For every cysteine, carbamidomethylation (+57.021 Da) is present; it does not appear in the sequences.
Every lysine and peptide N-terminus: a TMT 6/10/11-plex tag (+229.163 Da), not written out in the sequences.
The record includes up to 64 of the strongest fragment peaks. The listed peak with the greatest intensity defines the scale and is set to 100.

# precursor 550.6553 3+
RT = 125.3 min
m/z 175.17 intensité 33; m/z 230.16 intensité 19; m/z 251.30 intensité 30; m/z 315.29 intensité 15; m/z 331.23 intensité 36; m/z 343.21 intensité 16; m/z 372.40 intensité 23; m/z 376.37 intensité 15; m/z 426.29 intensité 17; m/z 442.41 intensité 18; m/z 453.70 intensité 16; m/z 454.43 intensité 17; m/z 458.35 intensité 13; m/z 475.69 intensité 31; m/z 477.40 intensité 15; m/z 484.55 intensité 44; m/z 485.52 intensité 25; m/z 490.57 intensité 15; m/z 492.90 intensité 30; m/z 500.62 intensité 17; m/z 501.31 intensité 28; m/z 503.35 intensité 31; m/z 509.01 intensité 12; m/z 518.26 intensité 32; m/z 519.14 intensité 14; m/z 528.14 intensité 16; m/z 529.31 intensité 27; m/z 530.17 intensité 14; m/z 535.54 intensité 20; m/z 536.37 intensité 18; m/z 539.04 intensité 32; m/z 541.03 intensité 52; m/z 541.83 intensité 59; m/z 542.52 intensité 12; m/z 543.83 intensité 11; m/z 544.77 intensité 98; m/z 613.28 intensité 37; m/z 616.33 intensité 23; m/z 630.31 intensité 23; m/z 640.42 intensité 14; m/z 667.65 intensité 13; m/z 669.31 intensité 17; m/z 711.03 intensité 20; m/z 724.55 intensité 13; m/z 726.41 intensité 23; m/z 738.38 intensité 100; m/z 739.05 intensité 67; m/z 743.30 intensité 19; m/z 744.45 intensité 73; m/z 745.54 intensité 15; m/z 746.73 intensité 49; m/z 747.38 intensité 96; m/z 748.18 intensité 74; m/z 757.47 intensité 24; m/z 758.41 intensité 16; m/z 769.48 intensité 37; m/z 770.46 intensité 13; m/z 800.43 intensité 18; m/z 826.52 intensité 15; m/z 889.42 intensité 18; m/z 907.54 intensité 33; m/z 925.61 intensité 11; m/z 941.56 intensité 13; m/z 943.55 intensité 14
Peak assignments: y1 +R at 175.17 | y2 +R at 331.23 | y4 +AV at 501.31 | y4 2+ at 251.30 | y5 +E at 630.31 | y6 2+ +L at 372.40 | y7 2+ +Y at 453.70 | y8 2+ +Q at 518.26 | y11 2+ +VSI at 667.65 | b3 +SVS at 503.35 | b4 +I at 616.33 | b5 +Q at 744.45 | b6 +Y at 907.54 | b6 2+ at 454.43 | b11 2+ at 738.38 | b5-H2O or y6-NH3 at 726.41 | p-H2O 3+ at 544.77 | b5 isotope at 745.54
Peptide: SVSIQYLEAVRR, probability 0.99
Modifications: only the fixed ones | Formula: C70[13C]4H125N20[15N]O21 | Monoisotopic mass: 1648.9463 Da | Mass error: -1.4 ppm | Intensity explained: 36% | Backbone bonds with an ion: 9 of 11 | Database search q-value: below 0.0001 | Order taken from the database: V2-S3, A9-V10

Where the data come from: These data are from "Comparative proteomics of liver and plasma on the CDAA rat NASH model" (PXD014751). The material is from Rattus norvegicus. Conditions of this sample: strain: Han Wistar (RjHan:WI); time: 12 weeks on diet; diet: CDAA and CSAA animals mixed in one TMT plex. The enzyme used for digestion was trypsin. Note that the data were acquired on Orbitrap Fusion Lumos with CID fragmentation. The fragment scans are low resolution (about ±0.5 m/z).